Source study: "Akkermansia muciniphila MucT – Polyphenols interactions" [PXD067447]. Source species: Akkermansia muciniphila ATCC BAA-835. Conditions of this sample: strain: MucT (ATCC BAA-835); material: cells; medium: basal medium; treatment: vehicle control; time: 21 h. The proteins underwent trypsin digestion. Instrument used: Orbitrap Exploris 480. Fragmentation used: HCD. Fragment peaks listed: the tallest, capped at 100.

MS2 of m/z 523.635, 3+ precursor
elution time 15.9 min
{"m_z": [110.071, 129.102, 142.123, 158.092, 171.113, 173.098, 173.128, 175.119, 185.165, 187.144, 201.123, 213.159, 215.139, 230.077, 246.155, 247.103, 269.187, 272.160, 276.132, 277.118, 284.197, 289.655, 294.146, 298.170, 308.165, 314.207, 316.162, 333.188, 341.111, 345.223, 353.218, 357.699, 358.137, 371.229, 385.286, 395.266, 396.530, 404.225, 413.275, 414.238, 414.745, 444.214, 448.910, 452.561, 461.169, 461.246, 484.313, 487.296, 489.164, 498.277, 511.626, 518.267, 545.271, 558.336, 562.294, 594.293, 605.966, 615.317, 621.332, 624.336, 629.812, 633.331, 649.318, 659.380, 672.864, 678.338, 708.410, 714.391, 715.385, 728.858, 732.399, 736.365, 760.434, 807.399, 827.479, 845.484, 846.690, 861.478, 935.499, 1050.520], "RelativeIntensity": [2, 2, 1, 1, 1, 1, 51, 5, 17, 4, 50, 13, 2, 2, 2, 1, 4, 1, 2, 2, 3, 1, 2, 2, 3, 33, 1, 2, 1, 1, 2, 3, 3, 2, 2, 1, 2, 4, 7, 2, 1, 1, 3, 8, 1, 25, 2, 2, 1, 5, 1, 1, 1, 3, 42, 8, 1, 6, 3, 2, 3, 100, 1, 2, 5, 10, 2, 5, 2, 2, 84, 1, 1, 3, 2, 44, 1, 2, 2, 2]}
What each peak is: {"498.277": "b5", "175.119": "y1", "558.336": "y5", "659.380": "y6", "487.296": "y4", "708.410": "b7", "861.478": "y8", "298.170": "b6^2", "246.155": "y2", "760.434": "y7", "289.655": "b6-NH3^2", "158.092": "y1-NH3"}
Peptide candidates:
1. ARAQAPITTTAQLAR | 90%
Molecular formula: C66H117N23O21 | Share of listed intensity explained: 5% | Protein match: Ribosomal RNA small subunit methyltransferase H (rsmH, B2UPL0) | Residues: 382-396
Probably mixed in: SIIVATGASAR [z=2] - b2 201.123, b3 314.207, y3 333.188, y4 404.225, b4 413.275, y5 461.246, b5 484.313, y6 562.294, y7 633.331, y8 732.399, y9 845.484